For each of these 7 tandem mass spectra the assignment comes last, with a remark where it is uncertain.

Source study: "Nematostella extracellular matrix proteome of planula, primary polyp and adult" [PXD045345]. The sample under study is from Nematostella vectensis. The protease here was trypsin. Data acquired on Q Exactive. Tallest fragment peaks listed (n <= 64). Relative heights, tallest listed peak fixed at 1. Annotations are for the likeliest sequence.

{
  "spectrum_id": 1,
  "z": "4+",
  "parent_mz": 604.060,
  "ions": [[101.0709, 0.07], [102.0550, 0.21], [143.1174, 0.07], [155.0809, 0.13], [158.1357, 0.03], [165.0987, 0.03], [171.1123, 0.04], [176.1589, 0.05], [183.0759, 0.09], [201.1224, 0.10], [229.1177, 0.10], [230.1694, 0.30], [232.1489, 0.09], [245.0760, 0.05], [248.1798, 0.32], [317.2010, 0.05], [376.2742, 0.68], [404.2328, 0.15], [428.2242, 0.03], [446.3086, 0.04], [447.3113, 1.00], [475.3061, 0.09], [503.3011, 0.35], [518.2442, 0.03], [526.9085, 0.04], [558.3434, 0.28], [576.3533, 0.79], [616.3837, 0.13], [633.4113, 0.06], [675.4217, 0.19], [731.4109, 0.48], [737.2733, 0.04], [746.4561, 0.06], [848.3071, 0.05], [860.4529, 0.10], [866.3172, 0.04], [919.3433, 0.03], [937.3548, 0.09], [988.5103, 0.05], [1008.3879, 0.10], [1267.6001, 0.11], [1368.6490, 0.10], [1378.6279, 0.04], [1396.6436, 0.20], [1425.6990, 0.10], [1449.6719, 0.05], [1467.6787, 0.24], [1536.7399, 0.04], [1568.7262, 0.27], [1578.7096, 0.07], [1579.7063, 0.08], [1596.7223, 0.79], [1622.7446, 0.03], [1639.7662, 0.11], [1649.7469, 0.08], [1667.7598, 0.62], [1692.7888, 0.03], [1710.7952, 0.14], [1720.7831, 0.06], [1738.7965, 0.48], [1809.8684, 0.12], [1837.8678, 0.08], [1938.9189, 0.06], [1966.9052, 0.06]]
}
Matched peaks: 376.2742 [y1+] | 447.3113 [y2+] | 576.3533 [y3+] | 675.4217 [y4+] | 746.4561 [y5+] | 1425.6990 [y11+] | 317.2010 [b1+] | 404.2328 [b2+] | 503.3011 [b3+] | 616.3837 [b4+] | 731.4109 [b5+] | 860.4529 [b6+] | 988.5103 [b7+] | 1396.6436 [b10+] | 1467.6787 [b11+] | 1596.7223 [b12+] | 1667.7598 [b13+] | 1738.7965 [b14+] | 1837.8678 [b15+] | 1966.9052 [b16+] | 558.3434 [y3-H2O+] | 1536.7399 [y12-NH3+] | 1378.6279 [b10-H2O+] | 1449.6719 [b11-H2O+] | 1578.7096 [b12-H2O+] | 1579.7063 [b12-NH3+] | 1649.7469 [b13-H2O+] | 1720.7831 [b14-H2O+] | 475.3061 [a3+] | 1368.6490 [a10+] | 1568.7262 [a12+] | 1639.7662 [a13+] | 1710.7952 [a14+] | 1809.8684 [a15+] | 1938.9189 [a16+] | 143.1174 [internal-AV-CO] | 171.1123 [internal-AV] | 201.1224 [internal-LD-CO] | 229.1177 [internal-LD] | 245.0760 [internal-DE] | 101.0709 [immonium Q] | 102.0550 [immonium E] | 230.1694 [intact tag]
First choice: [TMT6plex]-SSVLDEQIQEAEAAVEAK[TMT6plex] plus a calcium ion in place of two protons (+37.947 Da), site not determined, 90%
Measured neutral mass: 2412.211 Da

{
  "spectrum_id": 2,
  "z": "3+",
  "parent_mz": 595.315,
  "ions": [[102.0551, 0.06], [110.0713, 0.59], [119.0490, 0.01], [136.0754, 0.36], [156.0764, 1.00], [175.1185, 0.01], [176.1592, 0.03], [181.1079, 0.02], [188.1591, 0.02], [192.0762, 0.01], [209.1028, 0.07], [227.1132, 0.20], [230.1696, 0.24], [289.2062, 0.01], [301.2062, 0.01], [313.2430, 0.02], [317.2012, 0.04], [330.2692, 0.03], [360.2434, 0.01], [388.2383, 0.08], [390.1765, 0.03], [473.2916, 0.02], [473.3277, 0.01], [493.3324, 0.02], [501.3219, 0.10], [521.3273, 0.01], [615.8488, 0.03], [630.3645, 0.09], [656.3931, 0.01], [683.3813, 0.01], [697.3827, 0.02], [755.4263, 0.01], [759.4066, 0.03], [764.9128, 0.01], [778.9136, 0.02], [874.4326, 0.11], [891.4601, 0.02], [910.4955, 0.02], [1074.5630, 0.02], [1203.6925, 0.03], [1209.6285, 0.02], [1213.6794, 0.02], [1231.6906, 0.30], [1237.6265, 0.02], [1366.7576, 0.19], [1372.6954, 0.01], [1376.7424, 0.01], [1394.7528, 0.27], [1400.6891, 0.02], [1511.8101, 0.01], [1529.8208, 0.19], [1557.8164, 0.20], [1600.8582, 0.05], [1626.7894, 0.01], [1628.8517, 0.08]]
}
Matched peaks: 156.0764 [y1+] | 227.1132 [y2+] | 390.1765 [y3+] | 910.4955 [y5+] | 317.2012 [b1+] | 388.2383 [b2+] | 501.3219 [b3+] | 630.3645 [b4+] | 759.4066 [b5+] | 874.4326 [b6+] | 1231.6906 [b7+] | 1394.7528 [b8+] | 1557.8164 [b9+] | 1628.8517 [b10+] | 209.1028 [y2-H2O+] | 1213.6794 [b7-H2O+] | 1376.7424 [b8-H2O+] | 289.2062 [a1+] | 360.2434 [a2+] | 473.3277 [a3+] | 1203.6925 [a7+] | 1366.7576 [a8+] | 1529.8208 [a9+] | 1600.8582 [a10+] | 473.2916 [internal-DK[TMT6plex]] | 493.3324 [internal-K[TMT6plex]Y-CO] | 521.3273 [internal-K[TMT6plex]Y] | 755.4263 [internal-K[TMT6plex]YYA] | 102.0551 [immonium E] | 110.0713 [immonium H] | 136.0754 [immonium Y] | 230.1696 [intact tag]
First choice: [TMT6plex]-SALEEDK[TMT6plex]YYAH, 99%
Modified residues: a TMT 6/10/11-plex tag on the N-terminus and a TMT 6/10/11-plex tag on K7 | Share of listed intensity explained: 92% | Measured neutral mass: 1782.923 Da | Peptide ends: one end was not made by the enzyme

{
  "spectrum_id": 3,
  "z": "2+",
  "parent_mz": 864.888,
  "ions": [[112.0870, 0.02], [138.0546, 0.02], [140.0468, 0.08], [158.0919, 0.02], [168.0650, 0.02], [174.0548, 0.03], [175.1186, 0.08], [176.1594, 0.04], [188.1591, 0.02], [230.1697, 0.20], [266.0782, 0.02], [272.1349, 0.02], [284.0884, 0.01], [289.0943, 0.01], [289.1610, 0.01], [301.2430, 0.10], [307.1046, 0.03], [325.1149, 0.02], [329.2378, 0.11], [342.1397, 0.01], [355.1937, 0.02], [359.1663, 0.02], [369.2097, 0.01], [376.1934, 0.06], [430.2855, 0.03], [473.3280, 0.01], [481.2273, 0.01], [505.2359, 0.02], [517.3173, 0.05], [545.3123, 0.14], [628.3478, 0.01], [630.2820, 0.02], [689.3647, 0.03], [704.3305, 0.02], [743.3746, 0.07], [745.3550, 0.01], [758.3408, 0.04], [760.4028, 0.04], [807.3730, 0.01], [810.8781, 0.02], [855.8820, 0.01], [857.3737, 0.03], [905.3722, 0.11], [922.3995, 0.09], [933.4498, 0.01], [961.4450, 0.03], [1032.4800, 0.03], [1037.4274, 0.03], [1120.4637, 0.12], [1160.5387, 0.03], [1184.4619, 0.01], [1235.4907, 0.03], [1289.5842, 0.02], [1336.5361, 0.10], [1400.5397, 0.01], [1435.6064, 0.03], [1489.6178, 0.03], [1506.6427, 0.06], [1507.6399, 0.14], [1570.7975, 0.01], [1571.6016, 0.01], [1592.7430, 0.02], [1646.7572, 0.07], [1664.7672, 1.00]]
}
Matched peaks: 175.1186 [y1+] | 289.1610 [y2+] | 376.1934 [y3+] | 505.2359 [y4+] | 704.3305 [y6+] | 922.3995 [y7+] | 1037.4274 [y8+] | 1184.4619 [y9+] | 1400.5397 [y11+] | 329.2378 [b1+] | 430.2855 [b2+] | 545.3123 [b3+] | 807.3730 [b5+] | 158.0919 [y1-NH3+] | 272.1349 [y2-NH3+] | 359.1663 [y3-NH3+] | 905.3722 [y7-NH3+] | 1120.4637 [y9-CH4SO+] | 1235.4907 [y10-CH4SO+] | 1336.5361 [y11-CH4SO+] | 628.3478 [b4-CH4SO+] | 743.3746 [b5-CH4SO+] | 961.4450 [b6-CH4SO+] | 1032.4800 [b7-CH4SO+] | 1160.5387 [b8-CH4SO+] | 1289.5842 [b9-CH4SO+] | 301.2430 [a1+] | 517.3173 [a3+] | 855.8820 [precursor-H2O++] | 112.0870 [immonium R-NH3] | 230.1697 [intact tag]
First choice: [TMT6plex]-VTDM[Oxidation]DW[Dioxidation]AQESNR, 90%
Modified residues: a TMT 6/10/11-plex tag on the N-terminus, oxidation on M4 and dioxidation on W6 | Share of listed intensity explained: 46% | Measured neutral mass: 1727.761 Da

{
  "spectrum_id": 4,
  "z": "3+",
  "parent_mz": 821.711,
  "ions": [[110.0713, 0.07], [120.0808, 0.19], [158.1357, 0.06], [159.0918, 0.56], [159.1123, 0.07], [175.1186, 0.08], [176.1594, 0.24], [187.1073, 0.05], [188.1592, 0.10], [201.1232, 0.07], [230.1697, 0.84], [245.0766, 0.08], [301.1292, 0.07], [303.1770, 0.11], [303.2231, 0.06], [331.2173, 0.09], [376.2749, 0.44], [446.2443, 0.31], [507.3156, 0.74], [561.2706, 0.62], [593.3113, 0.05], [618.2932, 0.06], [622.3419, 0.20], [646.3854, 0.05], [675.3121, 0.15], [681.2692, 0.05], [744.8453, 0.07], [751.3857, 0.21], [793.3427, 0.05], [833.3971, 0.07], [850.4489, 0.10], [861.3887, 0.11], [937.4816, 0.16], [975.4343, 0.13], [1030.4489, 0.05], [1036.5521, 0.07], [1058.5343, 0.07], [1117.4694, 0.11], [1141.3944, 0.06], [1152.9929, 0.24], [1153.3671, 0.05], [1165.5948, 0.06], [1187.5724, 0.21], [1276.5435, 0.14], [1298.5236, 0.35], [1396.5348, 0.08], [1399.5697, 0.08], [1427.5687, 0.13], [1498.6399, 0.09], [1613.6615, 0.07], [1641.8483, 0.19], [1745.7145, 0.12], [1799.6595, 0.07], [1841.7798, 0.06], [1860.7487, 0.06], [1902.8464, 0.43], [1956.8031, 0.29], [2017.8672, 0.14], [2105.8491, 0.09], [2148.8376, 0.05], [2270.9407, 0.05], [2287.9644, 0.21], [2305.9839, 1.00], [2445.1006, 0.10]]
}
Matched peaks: 376.2749 [y1+] | 507.3156 [y2+] | 622.3419 [y3+] | 751.3857 [y4+] | 850.4489 [y5+] | 937.4816 [y6+] | 1036.5521 [y7+] | 1165.5948 [y8+] | 744.8453 [y10++] | 1902.8464 [y14+] | 2017.8672 [y15+] | 331.2173 [b1+] | 446.2443 [b2+] | 561.2706 [b3+] | 618.2932 [b4+] | 675.3121 [b5+] | 861.3887 [b6+] | 975.4343 [b7+] | 1298.5236 [b9+] | 1427.5687 [b10+] | 1613.6615 [b12+] | 1841.7798 [b14+] | 1956.8031 [b15+] | 303.2231 [a1+] | 833.3971 [a6+] | 1399.5697 [a10+] | 159.1123 [internal-VS-CO] | 187.1073 [internal-VS] | 245.0766 [internal-ED] | 301.1292 [internal-WN] | 159.0918 [immonium W] | 230.1697 [intact tag]
First choice: [TMT6plex]-TDDGGWNWDEVSVEDMK[TMT6plex] with a sodium ion in place of a proton (+21.982 Da) (unlocalised), 90%
Measured neutral mass: 2462.111 Da

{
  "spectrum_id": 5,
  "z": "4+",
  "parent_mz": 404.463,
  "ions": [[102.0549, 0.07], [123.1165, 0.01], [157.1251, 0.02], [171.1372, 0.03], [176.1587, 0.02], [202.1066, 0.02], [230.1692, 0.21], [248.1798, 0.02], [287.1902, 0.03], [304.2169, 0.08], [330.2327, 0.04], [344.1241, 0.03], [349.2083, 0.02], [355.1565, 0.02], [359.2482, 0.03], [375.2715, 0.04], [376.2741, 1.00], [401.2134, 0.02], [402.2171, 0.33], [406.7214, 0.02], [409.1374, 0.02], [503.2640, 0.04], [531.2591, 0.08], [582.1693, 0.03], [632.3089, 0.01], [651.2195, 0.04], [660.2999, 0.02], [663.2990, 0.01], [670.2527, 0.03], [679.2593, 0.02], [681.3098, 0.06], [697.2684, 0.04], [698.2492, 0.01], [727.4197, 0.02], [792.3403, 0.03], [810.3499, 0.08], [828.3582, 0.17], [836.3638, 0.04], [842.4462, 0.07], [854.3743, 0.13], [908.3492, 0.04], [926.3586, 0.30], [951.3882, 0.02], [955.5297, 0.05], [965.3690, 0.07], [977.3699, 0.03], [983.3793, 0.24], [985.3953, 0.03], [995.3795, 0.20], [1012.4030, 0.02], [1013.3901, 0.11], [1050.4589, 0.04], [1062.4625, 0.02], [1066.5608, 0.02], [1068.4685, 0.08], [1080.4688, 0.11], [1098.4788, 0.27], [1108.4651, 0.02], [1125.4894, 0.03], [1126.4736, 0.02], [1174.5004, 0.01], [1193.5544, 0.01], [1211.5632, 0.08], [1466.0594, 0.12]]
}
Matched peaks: 376.2741 [y1+] | 842.4462 [y5+] | 955.5297 [y6+] | 287.1902 [b1+] | 402.2171 [b2+] | 531.2591 [b3+] | 660.2999 [b4+] | 926.3586 [b6+] | 1013.3901 [b7+] | 1126.4736 [b8+] | 359.2482 [y1-NH3+] | 1066.5608 [y7-H2O+] | 908.3492 [b6-H2O+] | 995.3795 [b7-H2O+] | 1108.4651 [b8-H2O+] | 503.2640 [a3+] | 632.3089 [a4+] | 985.3953 [a7+] | 1098.4788 [a8+] | 102.0549 [immonium E] | 230.1692 [intact tag]
First choice: [TMT6plex]-GDEELDSLIK[TMT6plex] with a calcium ion in place of two protons (+37.947 Da); the site is not settled, 90%
Measured neutral mass: 1613.823 Da

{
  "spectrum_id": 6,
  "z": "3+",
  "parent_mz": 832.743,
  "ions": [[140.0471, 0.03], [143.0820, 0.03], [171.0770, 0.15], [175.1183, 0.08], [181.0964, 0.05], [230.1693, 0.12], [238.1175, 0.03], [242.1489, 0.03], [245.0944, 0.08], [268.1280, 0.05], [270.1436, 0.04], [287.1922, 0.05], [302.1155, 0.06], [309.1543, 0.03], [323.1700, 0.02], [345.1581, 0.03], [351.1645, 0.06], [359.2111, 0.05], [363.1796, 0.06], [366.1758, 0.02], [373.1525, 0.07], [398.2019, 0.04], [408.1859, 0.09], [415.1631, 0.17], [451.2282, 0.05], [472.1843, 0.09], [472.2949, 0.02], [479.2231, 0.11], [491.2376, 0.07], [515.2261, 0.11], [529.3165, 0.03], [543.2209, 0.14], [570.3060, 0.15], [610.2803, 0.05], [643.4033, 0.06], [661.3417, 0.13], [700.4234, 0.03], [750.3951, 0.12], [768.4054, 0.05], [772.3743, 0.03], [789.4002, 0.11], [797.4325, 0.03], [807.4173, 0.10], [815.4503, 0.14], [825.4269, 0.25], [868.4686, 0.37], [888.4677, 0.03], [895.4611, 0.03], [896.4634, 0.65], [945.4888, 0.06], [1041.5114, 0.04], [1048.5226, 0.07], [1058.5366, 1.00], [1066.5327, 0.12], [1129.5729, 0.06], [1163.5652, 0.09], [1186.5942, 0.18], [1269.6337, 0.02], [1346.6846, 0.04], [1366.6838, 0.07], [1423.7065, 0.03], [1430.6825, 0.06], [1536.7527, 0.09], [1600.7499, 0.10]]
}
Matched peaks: 175.1183 [y1+] | 363.1796 [y3+] | 491.2376 [y4+] | 661.3417 [y6+] | 789.4002 [y7+] | 888.4677 [y8+] | 945.4888 [y9+] | 1058.5366 [y10+] | 1129.5729 [y11+] | 1186.5942 [y12+] | 1430.6825 [y14+] | 1600.7499 [y16+] | 287.1922 [b1+] | 570.3060 [b4+] | 768.4054 [b6+] | 825.4269 [b7+] | 896.4634 [b8+] | 1066.5327 [b10+] | 772.3743 [y7-NH3+] | 1041.5114 [y10-NH3+] | 1269.6337 [y13-CH4SO+] | 1366.6838 [y14-CH4SO+] | 1423.7065 [y15-CH4SO+] | 1536.7527 [y16-CH4SO+] | 750.3951 [b6-H2O+] | 807.4173 [b7-H2O+] | 1048.5226 [b10-H2O+] | 797.4325 [a7+] | 868.4686 [a8+] | 143.0820 [internal-P[Oxidation]G-CO] | 171.0770 [internal-P[Oxidation]G] | 242.1489 [internal-IQ] | 245.0944 [internal-PM[Oxidation]] | 268.1280 [internal-P[Oxidation]GP] | 270.1436 [internal-P[Oxidation]GV] | 302.1155 [internal-GPM[Oxidation]] | 373.1525 [internal-PM[Oxidation]GA] | 398.2019 [internal-P[Oxidation]GVQ] | 415.1631 [internal-P[Oxidation]GPM[Oxidation]] | 472.1843 [internal-P[Oxidation]GPM[Oxidation]G] | 543.2209 [internal-P[Oxidation]GPM[Oxidation]GA] | 230.1693 [intact tag]
First choice: [TMT6plex]-GP[Oxidation]P[Oxidation]GPTGAP[Oxidation]GPM[Oxidation]GAP[Oxidation]GVQGIQGMR, 40%; or [TMT6plex]-GP[Oxidation]P[Oxidation]GPTGAP[Oxidation]GP[Oxidation]MGAP[Oxidation]GVQGIQGMR, 30%
The site of the modification is ambiguous.
Measured neutral mass: 2495.207 Da

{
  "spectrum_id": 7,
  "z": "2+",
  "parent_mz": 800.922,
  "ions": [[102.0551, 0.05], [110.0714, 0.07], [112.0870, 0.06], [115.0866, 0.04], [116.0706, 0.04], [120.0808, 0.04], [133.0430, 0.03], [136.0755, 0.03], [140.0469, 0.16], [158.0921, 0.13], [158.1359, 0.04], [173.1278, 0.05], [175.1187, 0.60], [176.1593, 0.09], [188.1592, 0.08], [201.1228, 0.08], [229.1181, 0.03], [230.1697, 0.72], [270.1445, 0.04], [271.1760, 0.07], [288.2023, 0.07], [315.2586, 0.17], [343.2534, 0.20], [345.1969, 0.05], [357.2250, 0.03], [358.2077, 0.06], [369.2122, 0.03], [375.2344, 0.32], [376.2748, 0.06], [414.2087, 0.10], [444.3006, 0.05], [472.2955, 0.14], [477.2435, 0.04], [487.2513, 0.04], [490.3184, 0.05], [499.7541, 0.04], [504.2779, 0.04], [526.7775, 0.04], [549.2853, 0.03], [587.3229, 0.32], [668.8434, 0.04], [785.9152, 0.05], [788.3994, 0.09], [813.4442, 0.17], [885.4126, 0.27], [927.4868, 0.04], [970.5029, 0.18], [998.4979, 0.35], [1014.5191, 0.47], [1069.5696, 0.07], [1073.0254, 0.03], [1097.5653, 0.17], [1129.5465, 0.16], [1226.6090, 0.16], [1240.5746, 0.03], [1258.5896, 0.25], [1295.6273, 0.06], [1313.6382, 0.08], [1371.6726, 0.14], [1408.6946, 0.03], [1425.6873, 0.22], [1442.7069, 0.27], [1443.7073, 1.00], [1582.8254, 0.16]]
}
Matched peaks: 175.1187 [y1+] | 288.2023 [y2+] | 375.2344 [y3+] | 504.2779 [y4+] | 813.4442 [y7+] | 927.4868 [y8+] | 1014.5191 [y9+] | 1129.5465 [y10+] | 1258.5896 [y11+] | 343.2534 [b1+] | 472.2955 [b2+] | 587.3229 [b3+] | 788.3994 [b5+] | 885.4126 [b6+] | 998.4979 [b7+] | 1097.5653 [b8+] | 1226.6090 [b9+] | 1313.6382 [b10+] | 158.0921 [y1-NH3+] | 271.1760 [y2-NH3+] | 357.2250 [y3-H2O+] | 358.2077 [y3-NH3+] | 487.2513 [y4-NH3+] | 1240.5746 [y11-H2O+] | 1295.6273 [b10-H2O+] | 315.2586 [a1+] | 444.3006 [a2+] | 970.5029 [a7+] | 1069.5696 [a8+] | 173.1278 [internal-SL-CO] | 201.1228 [internal-SL] | 229.1181 [internal-VE] | 102.0551 [immonium E] | 112.0870 [immonium R-NH3] | 230.1697 [intact tag]
First choice: [TMT6plex]-LEDSNN[Ammonia-loss]LVESLR, 75%
Measured neutral mass: 1599.829 Da